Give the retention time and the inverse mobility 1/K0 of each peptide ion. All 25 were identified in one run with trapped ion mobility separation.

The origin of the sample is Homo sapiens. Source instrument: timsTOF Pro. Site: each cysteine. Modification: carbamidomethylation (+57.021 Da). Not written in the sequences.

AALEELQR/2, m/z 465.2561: 32.2 min, 1/K0 0.822
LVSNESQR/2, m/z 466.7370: 3.3 min, 1/K0 0.797
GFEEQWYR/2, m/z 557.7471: 48.0 min, 1/K0 0.876
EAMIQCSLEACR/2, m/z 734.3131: 44.5 min, 1/K0 0.998
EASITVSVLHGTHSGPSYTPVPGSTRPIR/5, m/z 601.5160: 51.7 min, 1/K0 0.959
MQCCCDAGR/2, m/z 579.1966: 9.7 min, 1/K0 0.855
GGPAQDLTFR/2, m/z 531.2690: 41.6 min, 1/K0 0.847
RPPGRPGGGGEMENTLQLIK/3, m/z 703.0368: 45.5 min, 1/K0 0.895
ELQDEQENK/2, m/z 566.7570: 33.9 min, 1/K0 0.880
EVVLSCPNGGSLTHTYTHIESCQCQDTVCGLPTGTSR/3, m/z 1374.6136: 64.1 min, 1/K0 1.230
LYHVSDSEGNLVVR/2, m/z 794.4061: 43.8 min, 1/K0 1.043
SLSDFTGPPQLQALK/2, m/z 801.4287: 71.2 min, 1/K0 1.053
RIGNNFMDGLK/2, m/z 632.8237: 43.4 min, 1/K0 0.952
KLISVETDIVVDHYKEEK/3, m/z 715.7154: 48.3 min, 1/K0 0.976
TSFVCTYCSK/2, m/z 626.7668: 35.0 min, 1/K0 0.925
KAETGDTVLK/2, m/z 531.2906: 13.7 min, 1/K0 0.863
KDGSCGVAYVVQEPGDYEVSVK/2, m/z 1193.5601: 56.5 min, 1/K0 1.253
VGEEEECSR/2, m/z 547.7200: 11.6 min, 1/K0 0.840
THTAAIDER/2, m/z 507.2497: 3.9 min, 1/K0 0.845
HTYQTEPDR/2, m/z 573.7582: 4.2 min, 1/K0 0.858
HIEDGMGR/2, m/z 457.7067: 12.1 min, 1/K0 0.809
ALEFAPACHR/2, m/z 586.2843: 32.4 min, 1/K0 0.918
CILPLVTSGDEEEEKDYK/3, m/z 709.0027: 58.1 min, 1/K0 1.007
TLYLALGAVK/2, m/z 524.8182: 63.3 min, 1/K0 0.900
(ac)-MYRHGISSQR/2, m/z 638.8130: 27.2 min, 1/K0 0.955